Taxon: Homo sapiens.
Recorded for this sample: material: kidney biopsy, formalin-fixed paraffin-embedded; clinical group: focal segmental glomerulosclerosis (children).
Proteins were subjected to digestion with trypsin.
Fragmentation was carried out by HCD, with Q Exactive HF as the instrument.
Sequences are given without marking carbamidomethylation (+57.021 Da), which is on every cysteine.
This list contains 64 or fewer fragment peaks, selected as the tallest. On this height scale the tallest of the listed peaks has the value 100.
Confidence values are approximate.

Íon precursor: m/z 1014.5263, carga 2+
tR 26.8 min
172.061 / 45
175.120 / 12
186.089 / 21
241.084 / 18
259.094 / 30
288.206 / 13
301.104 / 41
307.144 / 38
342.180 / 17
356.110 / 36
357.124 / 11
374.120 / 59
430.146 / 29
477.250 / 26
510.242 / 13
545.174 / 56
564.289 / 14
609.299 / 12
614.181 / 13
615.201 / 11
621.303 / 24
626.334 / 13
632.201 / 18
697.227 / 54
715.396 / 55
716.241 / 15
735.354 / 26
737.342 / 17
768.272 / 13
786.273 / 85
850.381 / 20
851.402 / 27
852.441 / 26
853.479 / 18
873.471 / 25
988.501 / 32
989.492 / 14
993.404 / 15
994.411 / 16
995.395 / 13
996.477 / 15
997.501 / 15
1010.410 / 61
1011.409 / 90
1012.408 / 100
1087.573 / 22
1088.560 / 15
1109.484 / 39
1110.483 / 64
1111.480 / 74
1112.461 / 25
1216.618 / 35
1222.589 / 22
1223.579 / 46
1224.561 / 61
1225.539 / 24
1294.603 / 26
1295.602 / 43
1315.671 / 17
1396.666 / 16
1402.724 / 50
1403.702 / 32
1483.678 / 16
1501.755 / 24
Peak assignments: no ion series assigned
Match: no peptide assigned
Measured neutral mass: 2027.038 Da